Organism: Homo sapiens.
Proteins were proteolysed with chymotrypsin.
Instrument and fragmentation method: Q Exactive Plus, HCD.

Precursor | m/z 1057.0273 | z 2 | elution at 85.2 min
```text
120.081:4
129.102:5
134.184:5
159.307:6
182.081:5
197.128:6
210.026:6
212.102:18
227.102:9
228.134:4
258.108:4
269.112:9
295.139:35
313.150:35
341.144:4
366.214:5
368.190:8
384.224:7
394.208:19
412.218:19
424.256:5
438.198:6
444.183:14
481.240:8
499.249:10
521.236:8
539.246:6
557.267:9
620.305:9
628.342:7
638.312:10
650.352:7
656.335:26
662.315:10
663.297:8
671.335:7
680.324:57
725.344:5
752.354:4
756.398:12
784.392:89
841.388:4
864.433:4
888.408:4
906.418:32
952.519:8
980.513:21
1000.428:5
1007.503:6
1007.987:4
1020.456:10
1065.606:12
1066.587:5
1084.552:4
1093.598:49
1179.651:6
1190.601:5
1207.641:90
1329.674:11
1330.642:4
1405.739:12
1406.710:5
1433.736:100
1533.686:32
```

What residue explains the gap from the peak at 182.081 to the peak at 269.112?
A residue mass of 87.032, that of serine (S), matches the observed gap of 87.031.

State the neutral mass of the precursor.
2112.040 Da = 2 × (m/z − 1.00728).

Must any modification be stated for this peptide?
Yes, it has deamidation on N2.

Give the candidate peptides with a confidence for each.
RN(+0.98)GDIVQPVLNPEPNTVSY, probability 95%

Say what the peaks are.
182.081 (y1), 197.128 (int(PV)), 212.102 (int(NP)), 227.102 (int(PE)), 228.134 (int(VQ)), 269.112 (y2), 295.139 (int(PNT-H2O)), 313.150 (int(PNT)), 341.144 (int(NPE)), 412.218 (int(PNTV)), 424.256 (int(VQPV)), 438.198 (int(NPEP)), 444.183 (b4), 499.249 (int(PNTVS)), 539.246 (int(PEPNT)), 557.267 (b5), 628.342 (a6), 638.312 (int(PEPNTV)), 650.352 (int(PVLNPE)), 656.335 (b6), 662.315 (y6-H2O), 663.297 (y6-NH3), 680.324 (y6), 756.398 (a7), 784.392 (b7), 888.408 (y8-H2O), 906.418 (y8), 952.519 (a9), 980.513 (b9), 1020.456 (y9), 1065.606 (a10), 1093.598 (b10), 1179.651 (a11), 1207.641 (b11), 1329.674 (y12), 1405.739 (a13), 1433.736 (b13)

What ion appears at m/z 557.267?
The peak at m/z 557.267 belongs to b5, i.e. the first 5 residues (RNGDI), charge 1+.

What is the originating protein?
Putative cytosolic acyl coenzyme A thioester hydrolase-like (ACOT7L, Q6ZUV0), residues 129 to 147 (other genes whose proteins hold it: 1).

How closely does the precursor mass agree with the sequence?
From the calculated m/z, 1057.0317, an error of -4.1 ppm follows.